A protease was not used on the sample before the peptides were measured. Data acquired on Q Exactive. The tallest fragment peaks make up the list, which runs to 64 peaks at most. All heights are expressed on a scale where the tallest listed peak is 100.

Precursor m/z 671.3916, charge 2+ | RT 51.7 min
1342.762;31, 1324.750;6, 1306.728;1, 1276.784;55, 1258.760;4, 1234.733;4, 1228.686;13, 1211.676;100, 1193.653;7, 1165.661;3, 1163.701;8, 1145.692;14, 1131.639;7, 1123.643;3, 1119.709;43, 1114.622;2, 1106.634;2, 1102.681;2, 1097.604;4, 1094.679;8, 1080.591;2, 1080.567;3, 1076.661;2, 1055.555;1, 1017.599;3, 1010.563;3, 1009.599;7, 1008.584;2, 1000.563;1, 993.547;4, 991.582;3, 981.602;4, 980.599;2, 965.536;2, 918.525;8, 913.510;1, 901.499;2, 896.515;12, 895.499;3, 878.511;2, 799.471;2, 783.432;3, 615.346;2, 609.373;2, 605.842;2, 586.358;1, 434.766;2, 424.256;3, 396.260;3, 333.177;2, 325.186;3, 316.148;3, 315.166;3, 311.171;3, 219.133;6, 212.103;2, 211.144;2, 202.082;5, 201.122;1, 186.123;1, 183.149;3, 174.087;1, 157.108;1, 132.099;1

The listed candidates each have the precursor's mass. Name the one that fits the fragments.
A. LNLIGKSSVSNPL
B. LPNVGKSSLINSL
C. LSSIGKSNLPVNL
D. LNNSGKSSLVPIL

Option B: LPNVGKSSLINSL. Number of matched b and y ions: 3 for A, 16 for B, 5 for C and 4 for D.

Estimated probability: 0.99
Annotated peaks:
132.099	y(1)
174.087	int. NS-28
183.149	a(2)
186.123	int. GK
201.122	y(2)-18
202.082	int. NS
211.144	b(2)
212.103	int. PN
219.133	y(2)
311.171	int. PNV
315.166	y(3)-18
316.148	y(3)-17
325.186	b(3)
333.177	y(3)
396.260	a(4)
424.256	b(4)
605.842	b(12)^2+
609.373	b(6)
783.432	b(8)
878.511	b(9)-18
896.515	b(9)
901.499	y(9)-17
918.525	y(9)
981.602	a(10)
991.582	b(10)-18
1000.563	y(10)-17
1009.599	b(10)
1017.599	y(10)
1106.634	b(11)-17
1114.622	y(11)-17
1123.643	b(11)
1131.639	y(11)
1193.653	b(12)-17
1211.676	y(12)-17
1228.686	y(12)